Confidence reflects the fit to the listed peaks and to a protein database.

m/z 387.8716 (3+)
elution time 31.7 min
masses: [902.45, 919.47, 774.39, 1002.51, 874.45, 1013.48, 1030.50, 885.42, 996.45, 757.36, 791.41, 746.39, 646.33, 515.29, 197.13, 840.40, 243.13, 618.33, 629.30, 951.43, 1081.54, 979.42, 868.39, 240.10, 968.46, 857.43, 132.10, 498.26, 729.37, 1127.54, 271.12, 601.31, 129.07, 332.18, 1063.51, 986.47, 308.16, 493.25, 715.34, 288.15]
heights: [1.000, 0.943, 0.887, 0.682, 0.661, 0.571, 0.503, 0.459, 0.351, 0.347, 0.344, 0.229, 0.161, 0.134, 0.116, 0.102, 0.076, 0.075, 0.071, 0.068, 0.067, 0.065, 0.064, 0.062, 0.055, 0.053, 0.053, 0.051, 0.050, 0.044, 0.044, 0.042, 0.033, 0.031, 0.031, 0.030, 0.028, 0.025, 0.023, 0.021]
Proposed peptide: MRARMQQQL
Conf.: 99%
Mods: none
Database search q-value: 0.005
Source protein: Prelamin-A/C (LMNA, P02545)
Location: 348-356
Species: Homo sapiens
Stretches of unproven order: M1-R2, A3-R4
Explained peaks: {"902.45": "b7", "774.39": "b6", "1002.51": "a8", "874.45": "y7", "1013.48": "b8-NH3", "1030.50": "b8", "885.42": "b7-NH3", "757.36": "b6-NH3", "746.39": "a6", "646.33": "b5", "515.29": "b4", "243.13": "y2-NH3", "618.33": "a5", "629.30": "b5-NH3", "857.43": "y7-NH3", "132.10": "y1", "498.26": "b4-NH3", "271.12": "b2-NH3", "288.15": "b2"}

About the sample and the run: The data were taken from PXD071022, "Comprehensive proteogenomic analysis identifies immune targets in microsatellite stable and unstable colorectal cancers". Species: Homo sapiens. The sample: material: primary tumor tissue (colon); clinical group: colorectal adenocarcinoma; extract: HLA class I peptides (W6/32 immunoprecipitation). A protease was not used on the sample before the peptides were measured. Spectrometer: Orbitrap Ascend.